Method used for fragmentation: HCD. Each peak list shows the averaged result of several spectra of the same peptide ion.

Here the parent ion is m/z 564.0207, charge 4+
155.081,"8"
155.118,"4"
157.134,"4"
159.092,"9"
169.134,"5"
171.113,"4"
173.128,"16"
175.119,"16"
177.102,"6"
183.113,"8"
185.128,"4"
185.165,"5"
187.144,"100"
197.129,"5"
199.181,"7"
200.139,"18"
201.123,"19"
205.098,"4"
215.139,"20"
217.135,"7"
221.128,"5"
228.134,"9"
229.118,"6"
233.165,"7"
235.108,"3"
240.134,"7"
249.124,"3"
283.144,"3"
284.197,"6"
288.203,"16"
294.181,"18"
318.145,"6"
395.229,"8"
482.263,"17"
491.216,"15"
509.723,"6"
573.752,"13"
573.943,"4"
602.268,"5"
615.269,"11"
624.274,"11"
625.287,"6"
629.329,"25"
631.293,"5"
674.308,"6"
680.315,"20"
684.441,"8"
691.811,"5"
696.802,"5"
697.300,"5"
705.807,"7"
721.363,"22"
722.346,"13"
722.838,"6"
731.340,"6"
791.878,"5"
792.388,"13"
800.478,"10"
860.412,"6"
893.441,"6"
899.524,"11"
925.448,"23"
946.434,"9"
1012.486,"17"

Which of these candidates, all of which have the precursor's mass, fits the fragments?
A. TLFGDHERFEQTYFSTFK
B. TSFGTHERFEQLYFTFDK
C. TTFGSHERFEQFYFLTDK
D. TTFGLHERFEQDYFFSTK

Which one? A, TLFGDHERFEQTYFSTFK. b and y ion matches: 14 for A, 1 for B, 1 for C and 4 for D.

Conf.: very strong
Annotated peaks:
m/z 294.18: y_2
m/z 395.23: y_3
m/z 482.26: y_4
m/z 629.33: y_5
m/z 792.39: y_6
m/z 893.44: y_7
m/z 791.88: y_12^2
m/z 860.41: y_13^2
m/z 573.94: y_13^3
m/z 946.43: y_15^2
m/z 631.29: y_15^3
m/z 680.32: y_16^3
m/z 215.14: b_2
m/z 731.34: b_12^2
m/z 197.13: b_2-H2O
m/z 187.14: a_2
m/z 177.10: internal FG-CO
m/z 205.10: internal FG
m/z 221.13: internal TF-CO
m/z 235.11: internal FS
m/z 249.12: internal TF